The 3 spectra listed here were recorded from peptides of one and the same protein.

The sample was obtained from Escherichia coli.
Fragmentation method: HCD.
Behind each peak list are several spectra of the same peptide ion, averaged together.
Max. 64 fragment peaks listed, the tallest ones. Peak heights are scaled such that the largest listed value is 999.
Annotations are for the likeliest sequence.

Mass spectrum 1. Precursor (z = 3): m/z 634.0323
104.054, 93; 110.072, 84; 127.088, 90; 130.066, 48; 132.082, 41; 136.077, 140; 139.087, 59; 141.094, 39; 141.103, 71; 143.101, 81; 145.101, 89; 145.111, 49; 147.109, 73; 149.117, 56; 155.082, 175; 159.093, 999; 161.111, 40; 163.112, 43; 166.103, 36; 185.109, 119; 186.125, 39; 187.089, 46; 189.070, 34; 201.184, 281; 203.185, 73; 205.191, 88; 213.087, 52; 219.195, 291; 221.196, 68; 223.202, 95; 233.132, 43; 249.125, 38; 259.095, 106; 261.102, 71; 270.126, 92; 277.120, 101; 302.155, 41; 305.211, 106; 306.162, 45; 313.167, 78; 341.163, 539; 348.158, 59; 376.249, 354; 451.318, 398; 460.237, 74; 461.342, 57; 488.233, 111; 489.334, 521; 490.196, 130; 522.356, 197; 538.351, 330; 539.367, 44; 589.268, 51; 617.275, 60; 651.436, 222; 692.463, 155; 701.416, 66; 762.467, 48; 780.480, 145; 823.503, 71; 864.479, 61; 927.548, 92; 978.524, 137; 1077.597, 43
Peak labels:
b2 489.334
y1 451.318
b1 376.249
y2 522.356
y4 692.463
Imm-Y 136.077
b6 978.524
int PN[Deamidated]YN 490.196
cleaved tag 305.211
Imm-M 104.054
y5 823.503
b4 701.416
b5 864.479
a2 461.342
int PN[Deamidated]YNV 589.268
b7 1077.597
int MGL 302.155
Peptide: [iTRAQ8plex]-AIPN[Deamidated]YNVMGLAK[iTRAQ8plex] [98%]

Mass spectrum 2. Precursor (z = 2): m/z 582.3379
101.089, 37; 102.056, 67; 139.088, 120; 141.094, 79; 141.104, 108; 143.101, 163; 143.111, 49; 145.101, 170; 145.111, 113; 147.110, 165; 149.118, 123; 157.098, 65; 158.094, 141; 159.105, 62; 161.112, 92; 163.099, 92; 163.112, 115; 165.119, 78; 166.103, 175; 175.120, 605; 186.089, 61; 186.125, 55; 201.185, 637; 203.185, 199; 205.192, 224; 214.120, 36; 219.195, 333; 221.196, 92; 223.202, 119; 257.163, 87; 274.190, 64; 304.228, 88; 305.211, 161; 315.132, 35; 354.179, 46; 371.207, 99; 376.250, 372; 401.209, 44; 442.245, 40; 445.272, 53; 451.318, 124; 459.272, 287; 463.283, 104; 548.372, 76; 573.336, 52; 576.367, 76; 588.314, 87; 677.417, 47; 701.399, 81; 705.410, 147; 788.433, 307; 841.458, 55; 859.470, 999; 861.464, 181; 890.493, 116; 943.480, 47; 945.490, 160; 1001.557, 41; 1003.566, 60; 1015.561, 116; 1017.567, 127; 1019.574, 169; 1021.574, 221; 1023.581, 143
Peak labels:
y1 175.120
b1 376.250
y7 788.433
y4 459.272
cleaved tag 305.211
b4 705.410
y1-17 158.094
b6 890.493
b2 463.283
y3-17 371.207
y2-17 257.163
y5 588.314
y6 701.399
a3 548.372
b3 576.367
Imm-E 102.056
y2 274.190
b2-18 445.272
precursor-18^2+ 573.336
a4 677.417
int SLEA 401.209
y4-17 442.245
int EAN 315.132
Peptide: [iTRAQ8plex]-ASLEANVR [99%]

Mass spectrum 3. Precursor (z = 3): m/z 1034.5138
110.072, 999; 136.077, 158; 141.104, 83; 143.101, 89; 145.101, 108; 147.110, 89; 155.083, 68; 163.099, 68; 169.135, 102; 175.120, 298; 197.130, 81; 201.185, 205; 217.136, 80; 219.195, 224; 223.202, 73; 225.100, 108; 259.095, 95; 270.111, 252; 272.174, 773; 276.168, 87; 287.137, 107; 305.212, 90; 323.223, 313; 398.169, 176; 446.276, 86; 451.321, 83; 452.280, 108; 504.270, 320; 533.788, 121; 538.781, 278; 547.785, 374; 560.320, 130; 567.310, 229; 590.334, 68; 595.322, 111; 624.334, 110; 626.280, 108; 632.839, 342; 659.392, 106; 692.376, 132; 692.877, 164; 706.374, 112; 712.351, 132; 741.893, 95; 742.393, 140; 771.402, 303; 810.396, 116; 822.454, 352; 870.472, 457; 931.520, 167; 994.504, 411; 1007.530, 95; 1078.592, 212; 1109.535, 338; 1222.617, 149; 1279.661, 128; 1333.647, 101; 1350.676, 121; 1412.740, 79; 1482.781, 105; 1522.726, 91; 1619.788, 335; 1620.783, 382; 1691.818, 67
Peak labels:
Imm-H 110.072
b5 870.472
y9 994.504
y15 M+1 1620.783
b7^2+ 547.785
y7 822.454
b9^2+ 632.839
y10 1109.535
y15 1619.788
b6^2+ 504.270
b4 771.402
y1 175.120
b7-18^2+ 538.781
int PGD 270.111
b2 567.310
int PGDQ 398.169
Imm-Y 136.077
y11 1222.617
b11^2+ M+1 742.393
y5 560.320
y12 1350.676
y15^2+ 810.396
b10^2+ 706.374
b8-18^2+ 595.322
b3 624.334
b1 452.280
int PGDQLD 626.280
int HS 225.100
y6 659.392
b11 1482.781
y12-17 1333.647
b6 1007.530
b11^2+ 741.893
y14 1522.726
cleaved tag 305.212
y2 276.168
y4 446.276
int PG 155.083
Peptide: [iTRAQ8plex]-FDGFVHSIGFAPGDQLDGDYVNAVTR [99%]

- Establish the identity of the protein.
  Enoyl-[acyl-carrier-protein] reductase [NADH] FabI (fabI, P0AEK4).

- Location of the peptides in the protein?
  FDGFVHSIGFAPGDQLDGDYVNAVTR (85-110), AIPNYNVMGLAK (152-163), ASLEANVR (164-171).

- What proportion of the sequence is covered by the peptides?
  46 out of 262 residues (18%).